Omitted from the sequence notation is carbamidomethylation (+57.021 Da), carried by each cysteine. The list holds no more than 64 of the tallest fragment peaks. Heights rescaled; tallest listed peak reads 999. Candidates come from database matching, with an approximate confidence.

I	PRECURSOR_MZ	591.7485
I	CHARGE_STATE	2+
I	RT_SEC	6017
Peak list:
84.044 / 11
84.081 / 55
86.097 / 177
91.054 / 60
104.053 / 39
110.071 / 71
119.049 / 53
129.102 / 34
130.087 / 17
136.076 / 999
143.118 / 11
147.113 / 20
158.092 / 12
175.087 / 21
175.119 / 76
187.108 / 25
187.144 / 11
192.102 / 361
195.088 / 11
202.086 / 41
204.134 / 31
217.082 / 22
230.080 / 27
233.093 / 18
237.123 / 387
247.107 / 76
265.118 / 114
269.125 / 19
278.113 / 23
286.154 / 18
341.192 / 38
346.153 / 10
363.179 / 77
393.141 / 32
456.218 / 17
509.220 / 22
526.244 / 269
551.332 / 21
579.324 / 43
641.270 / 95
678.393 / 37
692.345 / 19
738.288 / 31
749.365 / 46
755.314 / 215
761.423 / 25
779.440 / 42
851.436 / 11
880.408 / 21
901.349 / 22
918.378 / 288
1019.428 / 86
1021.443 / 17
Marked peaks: 104.053 [Imm-M]; 136.076 [Imm-Y]; 158.092 [y1-NH3]; 175.119 [y1]; 237.123 [a2]; 247.107 [b2-H2O]; 265.118 [b2]; 278.113 [internal YN]; 346.153 [y3-NH3]; 363.179 [y3]; 393.141 [internal YND]; 509.220 [y4-NH3]; 526.244 [y4]; 641.270 [y5]; 738.288 [y6-NH3]; 755.314 [y6]; 901.349 [y7-NH3]; 918.378 [y7]; 1019.428 [y8]
Best hit: YTYNDYGMR (0.99)
Elemental formula: C52H71N13O17S; Calculated mass: 1181.4812 Da; Backbone bonds with an ion: 7 of 8; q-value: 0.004; Observed mass: 1181.482 Da; Termini: one end was not made by the enzyme; Stretches of unproven order: G7-M8

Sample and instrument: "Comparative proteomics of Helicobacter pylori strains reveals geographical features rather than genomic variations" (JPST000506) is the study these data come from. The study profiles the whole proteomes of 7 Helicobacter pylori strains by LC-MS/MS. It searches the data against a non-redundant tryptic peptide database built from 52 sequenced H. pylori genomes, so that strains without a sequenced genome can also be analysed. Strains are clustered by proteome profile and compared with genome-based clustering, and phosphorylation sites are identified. The sample: organism: Helicobacter pylori. The proteins had been digested by trypsin.